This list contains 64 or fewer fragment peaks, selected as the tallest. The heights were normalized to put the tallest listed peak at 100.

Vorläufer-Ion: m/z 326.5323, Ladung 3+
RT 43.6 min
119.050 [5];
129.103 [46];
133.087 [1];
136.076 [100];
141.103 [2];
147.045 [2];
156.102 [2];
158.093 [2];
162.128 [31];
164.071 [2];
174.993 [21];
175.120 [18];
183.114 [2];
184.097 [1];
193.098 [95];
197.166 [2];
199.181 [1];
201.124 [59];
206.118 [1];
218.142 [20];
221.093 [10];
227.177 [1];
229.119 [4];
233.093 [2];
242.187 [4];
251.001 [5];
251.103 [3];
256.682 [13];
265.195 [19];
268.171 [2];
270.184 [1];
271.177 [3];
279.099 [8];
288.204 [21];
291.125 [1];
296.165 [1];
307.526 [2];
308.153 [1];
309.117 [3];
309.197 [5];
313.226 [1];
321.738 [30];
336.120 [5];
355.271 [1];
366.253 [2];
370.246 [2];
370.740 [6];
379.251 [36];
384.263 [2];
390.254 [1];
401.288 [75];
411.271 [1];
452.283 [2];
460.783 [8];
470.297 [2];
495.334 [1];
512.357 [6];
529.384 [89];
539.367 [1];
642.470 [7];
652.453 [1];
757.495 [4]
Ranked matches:
* GYDIKLLR | 99%
Modified residues: none
Precursor mass error: +4.6 ppm
Bonds covered: 7 of 7
Species: Homo sapiens
Precursor neutral mass: 976.575 Da
Assigned peaks: 136.076 imm. Y; 158.093 y1-NH3; 175.120 y1; 193.098 a2; 199.181 int. LL-CO; 201.124 int. DI-CO; 221.093 b2; 227.177 int. LL; 229.119 int. DI; 242.187 int. IK; 251.103 int. YD-CO; 256.682 y4-NH3²⁺; 265.195 y4²⁺; 271.177 y2-NH3; 279.099 int. YD; 288.204 y2; 307.526 y7³⁺; 313.226 y5-NH3²⁺; 321.738 y5²⁺; 336.120 b3; 355.271 int. IKL; 370.246 y6-H2O²⁺; 370.740 y6-NH3²⁺; 379.251 y6²⁺; 384.263 y3-NH3; 401.288 y3; 460.783 y7²⁺; 470.297 int. DIKL; 512.357 y4-NH3; 529.384 y4; 642.470 y5; 757.495 y6

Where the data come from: organism=Homo sapiens. Protease for the digest: trypsin. Note that fragmentation was by HCD.